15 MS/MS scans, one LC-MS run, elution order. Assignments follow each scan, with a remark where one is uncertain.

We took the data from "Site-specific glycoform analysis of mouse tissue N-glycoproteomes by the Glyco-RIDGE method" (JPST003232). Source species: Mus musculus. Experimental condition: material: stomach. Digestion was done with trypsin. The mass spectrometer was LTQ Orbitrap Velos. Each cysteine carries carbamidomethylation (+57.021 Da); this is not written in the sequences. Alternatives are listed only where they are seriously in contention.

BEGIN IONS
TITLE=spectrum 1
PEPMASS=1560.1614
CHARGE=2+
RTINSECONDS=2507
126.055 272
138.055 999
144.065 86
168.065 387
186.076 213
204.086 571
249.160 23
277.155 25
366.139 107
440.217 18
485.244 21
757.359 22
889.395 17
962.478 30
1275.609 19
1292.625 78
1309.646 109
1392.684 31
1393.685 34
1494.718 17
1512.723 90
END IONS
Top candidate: YLYLASNHSNK carrying about 1810 Da of N-glycan of unsettled composition
Reliability: 90%
Lower-ranked matches: none
Peaks accounted for:
mz,ion
138.055,ox HexNAc fragment
144.065,ox HexNAc fragment
168.065,ox HexNAc-2H2O
186.076,ox HexNAc-H2O
204.086,ox HexNAc
249.160,a2
277.155,b2
366.139,ox HexHexNAc
440.217,b3
485.244,y4
757.359,y7
962.478,b8
1309.646,Y0
1512.723,Y1

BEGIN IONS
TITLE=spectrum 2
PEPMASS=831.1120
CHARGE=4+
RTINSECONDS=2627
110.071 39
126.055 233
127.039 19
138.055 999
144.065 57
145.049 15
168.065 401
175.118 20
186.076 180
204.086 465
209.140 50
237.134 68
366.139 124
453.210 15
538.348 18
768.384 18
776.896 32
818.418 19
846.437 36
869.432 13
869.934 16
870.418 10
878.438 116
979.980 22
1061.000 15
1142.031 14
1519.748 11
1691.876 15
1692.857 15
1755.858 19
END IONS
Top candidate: HVTDM[Oxidation]NSTIHLLR with an N-glycan of about 1769 Da, composition not settled
Reliability: 90%
Lower-ranked matches: none
Peaks accounted for:
mz,ion
110.071,imm H
138.055,ox HexNAc fragment
144.065,ox HexNAc fragment
168.065,ox HexNAc-2H2O
175.118,y1
186.076,ox HexNAc-H2O
204.086,ox HexNAc
209.140,a2
237.134,b2
366.139,ox HexHexNAc
453.210,b4
538.348,y4
776.896,Y0++
878.438,Y1++
979.980,Y2++
1061.000,Y3++
1142.031,Y4++
1755.858,Y1

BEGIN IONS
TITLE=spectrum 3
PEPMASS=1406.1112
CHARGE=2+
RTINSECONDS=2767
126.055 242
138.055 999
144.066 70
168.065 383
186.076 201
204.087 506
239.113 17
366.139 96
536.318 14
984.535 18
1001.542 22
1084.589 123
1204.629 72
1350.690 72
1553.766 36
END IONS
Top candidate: THN[Glycan:HexNAc5Hex4Fuc1]ITIFR
Reliability: 90%
Lower-ranked matches: none
Peaks accounted for:
mz,ion
138.055,ox HexNAc fragment
144.066,ox HexNAc fragment
168.065,ox HexNAc-2H2O
186.076,ox HexNAc-H2O
204.087,ox HexNAc
239.113,b2
366.139,ox HexHexNAc
536.318,y4
1001.542,Y0
1204.629,Y1
1350.690,Y1+Fuc
1553.766,Y2+Fuc

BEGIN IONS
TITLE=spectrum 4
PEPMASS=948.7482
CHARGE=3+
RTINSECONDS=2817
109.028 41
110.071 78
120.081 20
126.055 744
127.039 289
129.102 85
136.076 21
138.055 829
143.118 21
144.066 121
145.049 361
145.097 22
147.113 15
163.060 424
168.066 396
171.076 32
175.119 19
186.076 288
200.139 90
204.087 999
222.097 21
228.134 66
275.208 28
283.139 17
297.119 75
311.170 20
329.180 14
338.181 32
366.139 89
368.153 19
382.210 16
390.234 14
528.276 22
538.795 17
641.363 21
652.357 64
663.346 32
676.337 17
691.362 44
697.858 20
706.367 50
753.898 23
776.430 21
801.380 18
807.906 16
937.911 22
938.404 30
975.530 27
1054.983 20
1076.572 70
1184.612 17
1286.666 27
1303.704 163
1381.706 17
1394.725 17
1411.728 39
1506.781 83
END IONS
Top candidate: N[Glycan:HexNAc2Hex7]ITAQICIDKK
Reliability: 90%
Lower-ranked matches: none
Peaks accounted for:
mz,ion
129.102,y1-H2O
138.055,ox HexNAc fragment
144.066,ox HexNAc fragment
147.113,y1
168.066,ox HexNAc-2H2O
186.076,ox HexNAc-H2O
200.139,a2
204.087,ox HexNAc
228.134,b2
275.208,y2
311.170,b3-H2O
329.180,b3
366.139,ox HexHexNAc
382.210,b4-H2O
390.234,y3
528.276,b5
538.795,y9++
641.363,b6
652.357,Y0++
663.346,y5
753.898,Y1++
776.430,y6
801.380,b7
975.530,y8
1076.572,y9
1303.704,Y0
1506.781,Y1

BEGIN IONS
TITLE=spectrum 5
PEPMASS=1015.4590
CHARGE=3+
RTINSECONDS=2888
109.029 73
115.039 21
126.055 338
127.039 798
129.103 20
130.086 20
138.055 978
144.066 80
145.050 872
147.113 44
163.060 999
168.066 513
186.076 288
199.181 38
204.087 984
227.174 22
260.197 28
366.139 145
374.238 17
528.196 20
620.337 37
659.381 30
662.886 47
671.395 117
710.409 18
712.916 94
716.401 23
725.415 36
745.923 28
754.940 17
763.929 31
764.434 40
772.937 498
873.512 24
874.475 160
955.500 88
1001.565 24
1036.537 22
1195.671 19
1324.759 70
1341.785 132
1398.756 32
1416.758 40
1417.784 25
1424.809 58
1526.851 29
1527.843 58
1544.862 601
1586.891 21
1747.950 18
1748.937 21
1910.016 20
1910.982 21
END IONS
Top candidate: LLN[Glycan:HexNAc2Hex8]QTLRENLK
Reliability: 90%
Lower-ranked matches: none
Peaks accounted for:
mz,ion
129.103,y1-H2O
130.086,y1-NH3
138.055,ox HexNAc fragment
144.066,ox HexNAc fragment
147.113,y1
168.066,ox HexNAc-2H2O
186.076,ox HexNAc-H2O
199.181,a2
204.087,ox HexNAc
227.174,b2
260.197,y2
366.139,ox HexHexNAc
374.238,y3
528.196,ox Hex2HexNAc
659.381,y5
671.395,Y0++
772.937,Y1++
873.512,y7
874.475,Y2++
955.500,Y3++
1001.565,y8
1036.537,Y4++
1195.671,b10
1341.785,Y0
1544.862,Y1
1747.950,Y2
1910.016,Y3

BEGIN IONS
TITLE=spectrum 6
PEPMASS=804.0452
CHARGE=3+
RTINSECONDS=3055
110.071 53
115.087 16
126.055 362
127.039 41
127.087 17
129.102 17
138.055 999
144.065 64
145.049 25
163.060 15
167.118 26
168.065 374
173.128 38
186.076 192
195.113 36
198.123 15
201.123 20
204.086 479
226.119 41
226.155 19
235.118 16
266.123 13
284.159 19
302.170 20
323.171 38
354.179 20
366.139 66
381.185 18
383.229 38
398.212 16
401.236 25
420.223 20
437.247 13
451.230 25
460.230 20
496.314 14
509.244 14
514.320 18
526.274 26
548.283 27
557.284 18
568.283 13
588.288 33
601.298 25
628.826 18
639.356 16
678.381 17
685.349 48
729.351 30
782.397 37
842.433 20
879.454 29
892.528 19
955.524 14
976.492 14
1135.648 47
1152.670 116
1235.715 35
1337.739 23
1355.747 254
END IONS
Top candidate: SITVLLGAHN[Glycan:HexNAc3Hex4]K
Reliability: 90%
Lower-ranked matches: none
Peaks accounted for:
mz,ion
110.071,imm H
129.102,y1-H2O
138.055,ox HexNAc fragment
144.065,ox HexNAc fragment
168.065,ox HexNAc-2H2O
173.128,a2
186.076,ox HexNAc-H2O
201.123,b2
204.086,ox HexNAc
266.123,GAH internal
284.159,b3-H2O
302.170,b3
366.139,ox HexHexNAc
381.185,y3-NH3
383.229,b4-H2O
398.212,y3
401.236,b4
496.314,b5-H2O
509.244,y5-NH3
514.320,b5
526.274,y5
639.356,y6
678.381,Y1++
892.528,b9
1152.670,Y0
1355.747,Y1

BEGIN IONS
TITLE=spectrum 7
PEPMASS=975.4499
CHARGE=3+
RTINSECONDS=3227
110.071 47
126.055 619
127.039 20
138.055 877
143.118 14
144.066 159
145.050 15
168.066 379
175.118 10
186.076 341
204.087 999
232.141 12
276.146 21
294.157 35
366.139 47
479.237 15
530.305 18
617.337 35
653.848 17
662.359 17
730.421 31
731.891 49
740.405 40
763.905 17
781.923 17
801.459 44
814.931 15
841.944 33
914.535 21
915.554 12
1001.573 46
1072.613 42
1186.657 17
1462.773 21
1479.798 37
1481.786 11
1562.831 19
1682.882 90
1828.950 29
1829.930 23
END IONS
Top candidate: GVHN[Glycan:HexNAc4Hex3Fuc1]ASLALSANIGR
Reliability: 90%
Lower-ranked matches: none
Peaks accounted for:
mz,ion
110.071,imm H
138.055,ox HexNAc fragment
144.066,ox HexNAc fragment
168.066,ox HexNAc-2H2O
175.118,y1
186.076,ox HexNAc-H2O
204.087,ox HexNAc
232.141,y2
276.146,b3-H2O
294.157,b3
366.139,ox HexHexNAc
479.237,b5
530.305,y5
617.337,y6
653.848,y13-NH3++
662.359,y13++
730.421,y7
740.405,Y0++
801.459,y8
841.944,Y1++
914.535,y9
1001.573,y10
1072.613,y11
1186.657,y12
1479.798,Y0
1682.882,Y1
1828.950,Y1+Fuc

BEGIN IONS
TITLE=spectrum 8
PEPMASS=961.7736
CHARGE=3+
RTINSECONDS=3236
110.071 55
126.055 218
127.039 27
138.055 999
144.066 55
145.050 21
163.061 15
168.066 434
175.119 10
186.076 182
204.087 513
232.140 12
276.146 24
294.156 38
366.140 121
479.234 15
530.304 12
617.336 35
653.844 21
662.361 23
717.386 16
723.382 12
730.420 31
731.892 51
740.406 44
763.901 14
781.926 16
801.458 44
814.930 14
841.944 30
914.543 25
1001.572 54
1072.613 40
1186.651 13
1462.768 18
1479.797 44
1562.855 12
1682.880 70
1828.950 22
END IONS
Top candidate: GVHN[Glycan:HexNAc3Hex4Fuc1]ASLALSANIGR
Reliability: 90%
Lower-ranked matches: none
Peaks accounted for:
mz,ion
110.071,imm H
138.055,ox HexNAc fragment
144.066,ox HexNAc fragment
168.066,ox HexNAc-2H2O
175.119,y1
186.076,ox HexNAc-H2O
204.087,ox HexNAc
232.140,y2
276.146,b3-H2O
294.156,b3
366.140,ox HexHexNAc
479.234,b5
530.304,y5
617.336,y6
653.844,y13-NH3++
662.361,y13++
730.420,y7
740.406,Y0++
801.458,y8
841.944,Y1++
914.543,y9
1001.572,y10
1072.613,y11
1186.651,y12
1479.797,Y0
1682.880,Y1
1828.950,Y1+Fuc

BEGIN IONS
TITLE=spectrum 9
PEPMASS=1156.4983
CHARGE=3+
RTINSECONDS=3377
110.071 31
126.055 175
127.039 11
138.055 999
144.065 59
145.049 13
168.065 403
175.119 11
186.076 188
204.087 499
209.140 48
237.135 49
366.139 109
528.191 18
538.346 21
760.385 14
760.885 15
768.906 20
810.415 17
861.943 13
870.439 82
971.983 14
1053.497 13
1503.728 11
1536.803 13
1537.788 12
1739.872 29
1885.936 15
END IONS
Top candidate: HVTDMN[Glycan:HexNAc4Hex6Fuc1]STIHLLR
Reliability: 90%
Lower-ranked matches: none
Peaks accounted for:
mz,ion
110.071,imm H
138.055,ox HexNAc fragment
144.065,ox HexNAc fragment
168.065,ox HexNAc-2H2O
175.119,y1
186.076,ox HexNAc-H2O
204.087,ox HexNAc
209.140,a2
237.135,b2
366.139,ox HexHexNAc
528.191,ox Hex2HexNAc
538.346,y4
768.906,Y0++
870.439,Y1++
971.983,Y2++
1536.803,Y0
1739.872,Y1
1885.936,Y1+Fuc

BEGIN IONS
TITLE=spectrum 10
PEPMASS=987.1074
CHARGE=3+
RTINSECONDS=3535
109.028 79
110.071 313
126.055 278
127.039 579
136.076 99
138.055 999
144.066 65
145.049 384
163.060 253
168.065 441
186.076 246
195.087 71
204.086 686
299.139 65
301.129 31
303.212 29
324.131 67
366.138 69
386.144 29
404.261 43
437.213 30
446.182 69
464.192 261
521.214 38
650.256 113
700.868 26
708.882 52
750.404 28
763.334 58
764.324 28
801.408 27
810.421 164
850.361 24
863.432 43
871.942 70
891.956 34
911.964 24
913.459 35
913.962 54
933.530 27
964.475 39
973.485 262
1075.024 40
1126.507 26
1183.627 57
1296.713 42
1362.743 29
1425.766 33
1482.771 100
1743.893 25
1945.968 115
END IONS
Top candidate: YYHGELSYLN[Glycan:HexNAc2Hex5]VTRK
Reliability: 90%
Lower-ranked matches: none
Peaks accounted for:
mz,ion
110.071,imm H
136.076,imm Y
138.055,ox HexNAc fragment
144.066,ox HexNAc fragment
168.065,ox HexNAc-2H2O
186.076,ox HexNAc-H2O
195.087,HG internal
204.086,ox HexNAc
299.139,a2
301.129,YH internal
303.212,y2
324.131,HGE internal
366.138,ox HexHexNAc
404.261,y3
437.213,HGEL internal
446.182,b3-H2O
464.192,b3
521.214,b4
650.256,b5
708.882,y12++
763.334,b6
850.361,b7
871.942,Y0++
973.485,Y1++
1075.024,Y2++
1126.507,b9
1945.968,Y1

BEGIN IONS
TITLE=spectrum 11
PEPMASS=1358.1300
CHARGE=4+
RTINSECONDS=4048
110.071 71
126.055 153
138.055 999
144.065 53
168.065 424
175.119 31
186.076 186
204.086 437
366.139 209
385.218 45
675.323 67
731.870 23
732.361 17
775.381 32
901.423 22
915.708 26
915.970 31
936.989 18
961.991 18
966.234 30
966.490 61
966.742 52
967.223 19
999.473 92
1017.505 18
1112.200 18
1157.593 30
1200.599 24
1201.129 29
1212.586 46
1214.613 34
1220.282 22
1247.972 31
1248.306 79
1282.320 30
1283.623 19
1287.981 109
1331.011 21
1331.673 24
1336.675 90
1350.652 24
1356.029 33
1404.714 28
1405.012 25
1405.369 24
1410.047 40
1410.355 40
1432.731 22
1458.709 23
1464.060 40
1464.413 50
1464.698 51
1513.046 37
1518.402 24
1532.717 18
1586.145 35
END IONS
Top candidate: IRDQELEDNVHISPN[Glycan:HexNAc4Hex5Fuc1]GSIITIVGTRPSNHGAYR picked at isotope +2
Reliability: 90%
Lower-ranked matches: none
Peaks accounted for:
mz,ion
110.071,imm H
138.055,ox HexNAc fragment
144.065,ox HexNAc fragment
168.065,ox HexNAc-2H2O
175.119,y1
186.076,ox HexNAc-H2O
204.086,ox HexNAc
366.139,ox HexHexNAc
385.218,b3
675.323,b11++
731.870,b12++
775.381,b13++
901.423,y8
966.234,Y1++++
966.490,Y1++++ M+1
966.742,Y1++++ M+2
999.473,b8
1212.586,b10
1220.282,Y0+++
1287.981,Y1+++
1336.675,Y1+Fuc+++
1532.717,b13-NH3

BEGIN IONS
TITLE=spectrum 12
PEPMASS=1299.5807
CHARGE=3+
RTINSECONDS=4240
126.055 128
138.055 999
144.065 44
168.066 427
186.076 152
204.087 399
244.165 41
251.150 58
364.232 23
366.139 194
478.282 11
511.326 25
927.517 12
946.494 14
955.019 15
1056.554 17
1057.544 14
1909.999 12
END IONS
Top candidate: LHINYNN[Glycan:HexNAc5Hex6]LTESVGPLPK
Reliability: 90%
Lower-ranked matches: none
Peaks accounted for:
mz,ion
138.055,ox HexNAc fragment
144.065,ox HexNAc fragment
168.066,ox HexNAc-2H2O
186.076,ox HexNAc-H2O
204.087,ox HexNAc
244.165,y2
251.150,b2
364.232,b3
366.139,ox HexHexNAc
478.282,b4
511.326,y5
927.517,y9
955.019,Y0++
1056.554,Y1++

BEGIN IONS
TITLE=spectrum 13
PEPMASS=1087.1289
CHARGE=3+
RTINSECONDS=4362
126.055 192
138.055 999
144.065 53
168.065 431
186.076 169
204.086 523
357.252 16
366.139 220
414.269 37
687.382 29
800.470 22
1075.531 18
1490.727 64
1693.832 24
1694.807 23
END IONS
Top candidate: NSTLCDLCIGPLK with an N-glycan of about 1769 Da, composition not settled
Reliability: 90%
Lower-ranked matches: none
Peaks accounted for:
mz,ion
138.055,ox HexNAc fragment
144.065,ox HexNAc fragment
168.065,ox HexNAc-2H2O
186.076,ox HexNAc-H2O
204.086,ox HexNAc
357.252,y3
366.139,ox HexHexNAc
414.269,y4
687.382,y6
800.470,y7
1075.531,y9
1490.727,Y0
1693.832,Y1

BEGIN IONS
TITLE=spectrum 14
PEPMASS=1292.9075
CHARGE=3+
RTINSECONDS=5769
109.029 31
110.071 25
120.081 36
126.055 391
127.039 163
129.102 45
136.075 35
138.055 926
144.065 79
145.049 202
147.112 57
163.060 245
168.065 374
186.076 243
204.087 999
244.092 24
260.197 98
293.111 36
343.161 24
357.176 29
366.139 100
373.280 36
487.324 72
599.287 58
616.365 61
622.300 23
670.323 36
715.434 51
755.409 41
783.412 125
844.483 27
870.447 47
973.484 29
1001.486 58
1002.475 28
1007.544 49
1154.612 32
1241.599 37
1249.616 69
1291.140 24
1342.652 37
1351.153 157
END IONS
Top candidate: NRAQEALSMGN[Glycan:HexNAc2Hex6]ATFYEVENILK
Reliability: 90%
Lower-ranked matches: none
Peaks accounted for:
mz,ion
120.081,imm F
129.102,y1-H2O
136.075,imm Y
138.055,ox HexNAc fragment
144.065,ox HexNAc fragment
147.112,y1
168.065,ox HexNAc-2H2O
186.076,ox HexNAc-H2O
204.087,ox HexNAc
244.092,EN internal
260.197,y2
293.111,YE internal
343.161,VEN internal
357.176,ENI internal
366.139,ox HexHexNAc
373.280,y3
487.324,y4
599.287,b5
616.365,y5
622.300,b12++
670.323,b6
715.434,y6
783.412,b7
844.483,y7
870.447,b8
973.484,a9
1001.486,b9
1007.544,y8
1154.612,y9
1249.616,Y0++
1351.153,Y1++

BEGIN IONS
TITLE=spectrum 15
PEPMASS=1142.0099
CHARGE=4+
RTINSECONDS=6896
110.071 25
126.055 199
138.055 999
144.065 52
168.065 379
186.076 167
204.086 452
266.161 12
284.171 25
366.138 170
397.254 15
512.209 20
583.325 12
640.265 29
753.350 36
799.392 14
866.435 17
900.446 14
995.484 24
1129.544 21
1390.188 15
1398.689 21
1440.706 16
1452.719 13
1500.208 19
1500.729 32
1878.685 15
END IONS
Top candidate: no peptide assigned